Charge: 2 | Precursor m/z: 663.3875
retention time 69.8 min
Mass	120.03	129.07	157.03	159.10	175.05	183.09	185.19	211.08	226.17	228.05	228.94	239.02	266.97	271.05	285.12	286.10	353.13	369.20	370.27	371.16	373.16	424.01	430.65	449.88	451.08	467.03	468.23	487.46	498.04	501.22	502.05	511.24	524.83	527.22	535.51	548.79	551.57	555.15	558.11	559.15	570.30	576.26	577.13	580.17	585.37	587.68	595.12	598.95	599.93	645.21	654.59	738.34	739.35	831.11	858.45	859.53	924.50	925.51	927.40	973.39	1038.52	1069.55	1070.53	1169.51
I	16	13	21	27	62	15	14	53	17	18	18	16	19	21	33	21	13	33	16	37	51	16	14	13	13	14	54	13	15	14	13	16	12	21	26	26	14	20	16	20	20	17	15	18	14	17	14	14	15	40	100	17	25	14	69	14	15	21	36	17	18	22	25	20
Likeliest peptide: RVPN[+0.9840]SALWLLR - near certain
Modified residues: deamidation on N4
Monoisotopic mass: 1324.7616 Da
Error: -0.8 ppm
Cleavages seen: 9 of 10
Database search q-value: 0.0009
Precursor neutral mass: 1324.760 Da
Fragment annotation: 129.07 a1 | 157.03 y1-H2O | 159.10 imm W | 175.05 y1 | 228.05 a2 | 239.02 b2-NH3 | 353.13 b3 | 451.08 b4-NH3 | 468.23 b4 | 487.46 y8++ | 555.15 b5 | 570.30 y4-NH3 | 576.26 b10++ or y10-H2O++ | 585.37 y10++ | 654.59 prec-H2O++ | 739.35 b7 | 858.45 y7 | 859.53 y7 iso1 | 925.51 b8 | 973.39 y8 | 1038.52 b9 | 1070.53 y9 | 1169.51 y10

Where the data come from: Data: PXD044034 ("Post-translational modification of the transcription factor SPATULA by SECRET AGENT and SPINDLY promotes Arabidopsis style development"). The biological source of the sample is Arabidopsis thaliana. Recorded for this sample: material: inflorescence. enzyme=trypsin. The instrument in this experiment was Orbitrap Fusion; ions were fragmented by HCD. The fragment scans are low resolution (about ±0.5 m/z).